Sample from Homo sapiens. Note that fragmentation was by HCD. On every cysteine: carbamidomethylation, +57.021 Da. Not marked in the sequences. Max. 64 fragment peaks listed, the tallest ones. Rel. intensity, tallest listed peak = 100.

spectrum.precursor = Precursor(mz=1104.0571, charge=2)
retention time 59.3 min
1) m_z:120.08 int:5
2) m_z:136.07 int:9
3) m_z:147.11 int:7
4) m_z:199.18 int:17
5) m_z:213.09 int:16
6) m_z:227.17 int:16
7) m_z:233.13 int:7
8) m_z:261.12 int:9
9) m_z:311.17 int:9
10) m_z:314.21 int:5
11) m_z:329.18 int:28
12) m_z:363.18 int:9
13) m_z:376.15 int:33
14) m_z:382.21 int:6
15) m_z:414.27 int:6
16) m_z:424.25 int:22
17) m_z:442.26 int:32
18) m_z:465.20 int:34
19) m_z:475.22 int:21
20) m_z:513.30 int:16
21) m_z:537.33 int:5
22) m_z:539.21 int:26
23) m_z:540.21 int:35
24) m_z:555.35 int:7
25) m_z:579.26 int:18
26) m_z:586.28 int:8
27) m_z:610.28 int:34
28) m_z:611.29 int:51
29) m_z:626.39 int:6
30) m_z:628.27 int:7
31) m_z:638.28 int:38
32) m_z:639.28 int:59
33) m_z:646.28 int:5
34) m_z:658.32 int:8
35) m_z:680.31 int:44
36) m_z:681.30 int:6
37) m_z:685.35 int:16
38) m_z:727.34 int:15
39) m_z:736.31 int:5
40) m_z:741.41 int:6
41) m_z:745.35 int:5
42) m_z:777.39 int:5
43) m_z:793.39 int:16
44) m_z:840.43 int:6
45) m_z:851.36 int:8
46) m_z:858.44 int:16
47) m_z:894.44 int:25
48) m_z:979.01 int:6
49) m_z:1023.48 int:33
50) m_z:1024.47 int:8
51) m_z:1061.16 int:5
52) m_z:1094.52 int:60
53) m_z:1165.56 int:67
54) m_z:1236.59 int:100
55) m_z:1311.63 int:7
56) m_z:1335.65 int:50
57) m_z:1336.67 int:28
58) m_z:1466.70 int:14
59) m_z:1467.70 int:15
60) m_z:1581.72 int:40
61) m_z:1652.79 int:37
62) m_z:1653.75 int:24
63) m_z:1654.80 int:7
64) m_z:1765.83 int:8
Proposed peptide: IISAGLADMVAAAETITTDSEK
Conf.: near certain, 99%
Mods: none
Molecular formula: C93H159N23O36S
Precursor error: -1.9 ppm
Taxon: Homo sapiens
Order not shown by the fragments: A4-G5, T18-D19, S20-E21
Annotation:
1236.59 y12
1165.56 y11
1094.52 y10
1335.65 y13
680.31 y6
1581.72 y15
610.28 y12-NH3++
1023.48 y9
442.26 b5
329.18 internal ISAG
894.44 y8
424.25 b5-H2O
579.26 y5
199.18 a2
793.39 y7
227.17 b2
1467.70 y14 M+1
1466.70 y14
363.18 y3
1765.83 y17
147.11 y1
555.35 b6
414.27 a5
741.41 b8
626.39 b7
537.33 b6-H2O
314.21 b3